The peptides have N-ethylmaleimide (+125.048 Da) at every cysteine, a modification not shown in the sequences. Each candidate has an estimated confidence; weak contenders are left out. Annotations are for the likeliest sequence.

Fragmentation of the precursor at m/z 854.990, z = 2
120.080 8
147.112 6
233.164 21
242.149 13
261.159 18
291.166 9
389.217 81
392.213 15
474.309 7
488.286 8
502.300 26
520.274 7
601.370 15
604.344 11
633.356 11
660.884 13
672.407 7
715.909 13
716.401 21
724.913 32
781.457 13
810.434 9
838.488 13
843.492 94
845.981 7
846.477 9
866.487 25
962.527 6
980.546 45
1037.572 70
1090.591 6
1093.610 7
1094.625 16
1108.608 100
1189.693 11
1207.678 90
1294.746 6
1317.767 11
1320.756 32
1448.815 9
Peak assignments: 147.112 y1 +K; 291.166 y3 +GS; 392.213 y4 +T; 520.274 y5 +Q; 633.356 y6 +L; 843.492 y8 +PL; 980.546 y9 +H; 1037.572 y10 +G; 1108.608 y11 +A; 1207.678 y12 +V; 604.344 y12^2; 1320.756 y13 +I; 660.884 y13^2; 1448.815 y14 +Q; 724.913 y14^2; 781.457 y15^2 +L; 261.159 b2 +FL; 389.217 b3 +Q; 502.300 b4 +I; 601.370 b5 +V; 672.407 b6 +A; 866.487 b8 +GH; 1317.767 b12; 1090.591 y11-H2O; 715.909 y14-H2O^2; 716.401 y14-NH3^2; 233.164 a2; 474.309 a4; 838.488 a8; 845.981 p-H2O^2; 846.477 p-NH3^2; 242.149 internal LQ; 120.080 Imm-F
Rank 1: FLQIVAGHPLLQTGSK, high
Matched intensity: 93%; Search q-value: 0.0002; Observed mass: 1707.965 Da; Order not fixed by the main ion series: P9-L10, G14-S15

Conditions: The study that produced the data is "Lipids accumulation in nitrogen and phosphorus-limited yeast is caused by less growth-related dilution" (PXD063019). The study covers Yarrowia lipolytica and Rhodotorula toruloides. Sample details: strain: IFO0880; material: cells; method: label-free data-dependent acquisition, Orbitrap Fusion Lumos. Proteolysis: trypsin. Fragmentation by HCD.